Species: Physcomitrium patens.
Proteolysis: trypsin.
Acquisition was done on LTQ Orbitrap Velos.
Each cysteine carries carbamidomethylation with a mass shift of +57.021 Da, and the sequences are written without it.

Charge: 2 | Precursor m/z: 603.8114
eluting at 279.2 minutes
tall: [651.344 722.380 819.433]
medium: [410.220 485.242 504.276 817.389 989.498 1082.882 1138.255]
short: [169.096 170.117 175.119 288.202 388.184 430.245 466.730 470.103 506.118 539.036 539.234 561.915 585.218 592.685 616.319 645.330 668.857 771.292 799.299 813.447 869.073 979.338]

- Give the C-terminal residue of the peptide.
  R, that is, arginine.

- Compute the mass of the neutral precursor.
  Taking the proton mass 1.00728 off the m/z and then multiplying by 2 gives 1205.608 Da.

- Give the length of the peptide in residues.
  Its length is 10 residues.

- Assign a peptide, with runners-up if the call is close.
  (pyro)-QLYPAFSEIR
Estimated confidence: high

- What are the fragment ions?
  169.096	int(PA)
175.119	y1
288.202	y2
388.184	b3
410.220	y7++
485.242	b4
504.276	y4
651.344	y5
722.380	y6
819.433	y7

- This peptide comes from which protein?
  Malic enzyme (PHYPA_010488, A0A2K1KC11), residues 538 to 547.

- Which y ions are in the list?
  y1, y2, y4, y5, y6 and y7.